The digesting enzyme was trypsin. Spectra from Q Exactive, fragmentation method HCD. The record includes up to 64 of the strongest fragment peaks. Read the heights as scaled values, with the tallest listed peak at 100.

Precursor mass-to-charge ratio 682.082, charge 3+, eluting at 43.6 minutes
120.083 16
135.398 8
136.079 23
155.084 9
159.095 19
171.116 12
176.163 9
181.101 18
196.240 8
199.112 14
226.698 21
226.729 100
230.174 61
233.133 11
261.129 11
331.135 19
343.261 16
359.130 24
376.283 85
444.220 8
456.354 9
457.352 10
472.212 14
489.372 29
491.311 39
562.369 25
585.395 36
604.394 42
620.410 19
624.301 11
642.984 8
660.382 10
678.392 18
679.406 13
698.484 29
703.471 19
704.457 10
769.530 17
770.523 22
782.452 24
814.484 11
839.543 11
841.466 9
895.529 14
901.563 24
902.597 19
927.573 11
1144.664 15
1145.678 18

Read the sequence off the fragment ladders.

The precursor at m/z 682.082, charge 3+, has a neutral mass of 2043.224 Da.

y ladder, read from the C-terminal end, beginning with water plus a proton (19.018):
y1 376.283: +357.265 = K(+229.16)
y2 491.311: +115.028 = D
y3 604.394: +113.083 = L/I
y4 703.471: +99.077 = V
y6 901.563: +198.092 = perhaps P + T (order unknown)
The whole peptide (MH+) lies 1142.67 above the last y ion, matching a gap that this step does not resolve

b series | from N-terminus | start H+ (1.007):
b1 343.261: +342.254 = L/I with the terminal +229.16
b2 456.354: +113.093 = L/I
b3 585.395: +129.041 = E
b4 698.484: +113.089 = L/I
b5 769.530: +71.046 = A

From b 769.530, y 901.563 and the neutral mass: 374.15 = a gap that this step does not resolve

These steps get as far as [TMT6plex]-LLELA[gap 374.15][gap 198.092]VLDK[TMT6plex], leaving the gaps open. Read L as L or I.

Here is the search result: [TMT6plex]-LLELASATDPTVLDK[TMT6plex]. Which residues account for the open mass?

Gap 374.15 -> SATD (374.144)
Gap 198.092 -> PT (198.100)
Total: 2043.187 Da calculated, 2043.224 Da from the precursor.

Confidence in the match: 99%
Interpreted peaks: 230.174 = tag ion, 343.261 = b1, 376.283 = y1, 456.354 = b2, 491.311 = y2, 585.395 = b3, 604.394 = y3, 698.484 = b4, 703.471 = y4, 769.530 = b5, 901.563 = y6, 927.573 = b7